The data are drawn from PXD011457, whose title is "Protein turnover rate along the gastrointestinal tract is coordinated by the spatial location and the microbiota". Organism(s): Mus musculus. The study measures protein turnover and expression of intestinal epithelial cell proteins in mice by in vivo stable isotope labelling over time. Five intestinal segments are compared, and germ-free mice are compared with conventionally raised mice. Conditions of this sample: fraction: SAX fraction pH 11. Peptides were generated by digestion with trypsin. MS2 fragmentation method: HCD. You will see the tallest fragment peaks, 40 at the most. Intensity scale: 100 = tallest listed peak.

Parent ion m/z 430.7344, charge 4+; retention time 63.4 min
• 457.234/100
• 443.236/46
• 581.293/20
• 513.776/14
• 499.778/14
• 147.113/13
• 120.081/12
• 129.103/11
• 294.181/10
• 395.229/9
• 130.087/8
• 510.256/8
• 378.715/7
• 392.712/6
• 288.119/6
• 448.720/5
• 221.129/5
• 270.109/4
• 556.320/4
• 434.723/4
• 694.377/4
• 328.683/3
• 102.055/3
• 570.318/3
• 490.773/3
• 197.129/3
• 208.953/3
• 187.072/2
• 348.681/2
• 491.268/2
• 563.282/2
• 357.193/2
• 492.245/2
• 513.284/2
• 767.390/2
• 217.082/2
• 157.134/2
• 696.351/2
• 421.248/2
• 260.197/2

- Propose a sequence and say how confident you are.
  RTNQRGAEILADTFK (very strong, 99%)

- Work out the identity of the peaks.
  - 147.113: y1
- 294.181: y2
- 395.229: y3
- 510.256: y4
- 581.293: y5
- 694.377: y6
- 328.683: b5++
- 357.193: b6++
- 392.712: b7++
- 457.234: b8++
- 513.776: b9++
- 570.318: b10++
- 129.103: y1-H2O
- 130.087: y1-NH3
- 492.245: y4-H2O
- 563.282: y5-H2O
- 696.351: b6-NH3
- 348.681: b6-NH3++
- 767.390: b7-NH3
- 448.720: b8-NH3++
- 187.072: AD internal
- 217.082: DT internal
- 270.109: ADT-H2O internal
- 288.119: ADT internal
- 102.055: imm. E
- 120.081: imm. F

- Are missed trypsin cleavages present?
  2 in total, after R1 and R5.

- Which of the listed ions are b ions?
  b5, b6, b7, b8, b9 and b10.

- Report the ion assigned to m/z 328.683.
  m/z 328.683 is identified as b5++, representing the first 5 residues (RTNQR), charge 2+.

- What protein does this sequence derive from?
  N(G),N(G)-dimethylarginine dimethylaminohydrolase 1 (Ddah1, Q9CWS0), residues 145 to 159.